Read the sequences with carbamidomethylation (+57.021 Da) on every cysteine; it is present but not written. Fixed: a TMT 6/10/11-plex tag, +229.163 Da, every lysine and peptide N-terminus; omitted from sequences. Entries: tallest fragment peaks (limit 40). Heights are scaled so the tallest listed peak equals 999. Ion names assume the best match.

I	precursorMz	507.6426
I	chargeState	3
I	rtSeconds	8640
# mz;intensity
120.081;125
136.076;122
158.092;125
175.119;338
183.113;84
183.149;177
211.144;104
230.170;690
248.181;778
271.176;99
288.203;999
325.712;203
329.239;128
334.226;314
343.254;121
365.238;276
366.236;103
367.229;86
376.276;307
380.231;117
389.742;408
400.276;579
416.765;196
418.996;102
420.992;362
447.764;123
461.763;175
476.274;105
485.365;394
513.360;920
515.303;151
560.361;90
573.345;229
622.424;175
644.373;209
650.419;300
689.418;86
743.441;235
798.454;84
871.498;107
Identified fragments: y1 +R 175.119, y2 +L 288.203, y5 +LQD 644.373, y6 +V 743.441, y7 +Q 871.498, b1 +L 343.254, b2 +G 400.276, b3 +L 513.360, b4 +H 650.419, b4++ 325.712, b5++ +Q 389.742, y1-NH3 158.092, y2-NH3 271.176, a3 485.365, a4 622.424, intact tag 230.170
Suggested sequence: LGLHQVLQDLR
Match confidence: 0.99
PTMs: only the fixed ones; Molecular formula: C65[13C]4H118N19[15N]O18; Share of listed intensity explained: 57%; Backbone bonds with an ion: 8 of 10; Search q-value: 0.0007; Source protein: Protein diaphanous homolog 1 (DIAPH1, O60610); Residues: 341-351; Taxon: Homo sapiens; Observed mass: 1519.906 Da

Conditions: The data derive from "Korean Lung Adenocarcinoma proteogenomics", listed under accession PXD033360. Species of origin: Homo sapiens. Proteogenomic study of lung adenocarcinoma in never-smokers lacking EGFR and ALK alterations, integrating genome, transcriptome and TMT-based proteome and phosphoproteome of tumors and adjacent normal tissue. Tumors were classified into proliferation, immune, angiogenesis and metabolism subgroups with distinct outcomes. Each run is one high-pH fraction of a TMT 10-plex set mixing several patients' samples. Sample conditions: material: lung tissue; clinical group: never-smoker lung adenocarcinoma without EGFR or ALK alteration; extract: tryptic peptides, high-pH reversed-phase fraction, global proteome; fraction: 4. Proteins were digested with trypsin. Acquisition: HCD on Q Exactive.